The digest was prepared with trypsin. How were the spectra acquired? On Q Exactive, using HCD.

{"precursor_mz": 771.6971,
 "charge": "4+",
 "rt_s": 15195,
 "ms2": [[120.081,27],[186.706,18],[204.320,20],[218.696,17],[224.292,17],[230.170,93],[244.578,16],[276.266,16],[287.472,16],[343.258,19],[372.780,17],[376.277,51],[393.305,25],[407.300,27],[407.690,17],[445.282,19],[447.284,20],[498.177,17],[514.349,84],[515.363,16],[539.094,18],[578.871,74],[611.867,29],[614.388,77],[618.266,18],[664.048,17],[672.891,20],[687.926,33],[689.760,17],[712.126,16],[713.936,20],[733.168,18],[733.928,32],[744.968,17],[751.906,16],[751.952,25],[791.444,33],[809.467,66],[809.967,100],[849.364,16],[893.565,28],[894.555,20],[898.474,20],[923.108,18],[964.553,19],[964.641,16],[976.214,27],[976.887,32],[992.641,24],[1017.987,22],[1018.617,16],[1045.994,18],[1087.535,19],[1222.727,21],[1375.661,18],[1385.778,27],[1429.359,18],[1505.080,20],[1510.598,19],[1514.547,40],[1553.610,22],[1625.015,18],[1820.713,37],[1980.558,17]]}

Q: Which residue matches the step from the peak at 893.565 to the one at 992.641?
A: Observed difference: 99.076. Matching residue: valine (V). Residue mass: 99.068.

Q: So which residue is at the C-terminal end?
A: Lysine, written K.

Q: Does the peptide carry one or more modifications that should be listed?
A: Yes, namely a TMT 6/10/11-plex tag on the N-terminus, a TMT 6/10/11-plex tag on K2, carbamidomethylation on C16, a TMT 6/10/11-plex tag on K17 and a TMT 6/10/11-plex tag on K18.

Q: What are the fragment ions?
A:
ion	m/z
b10 2+ 13C	809.967
tag ion	230.170
b5 2+	514.349
b7 2+	614.388
b6 2+	578.871
b10 2+	809.467
y1	376.277
y9 2+	791.444
b8 2+	687.926
y8 2+	733.928
y6 2+	611.867
y3	893.565
immonium F	120.081
b3 2+	407.300
b9 2+	751.952
y4	992.641
y6	1222.727
y3 13C	894.555
y3 2+	447.284
b1	343.258

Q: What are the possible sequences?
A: (tmt)-LK(tmt)LVDEAFQDLMTEVC(cam)K(tmt)K(tmt) [firm]

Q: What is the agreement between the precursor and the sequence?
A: Calc. m/z 771.6968, error +0.4 ppm.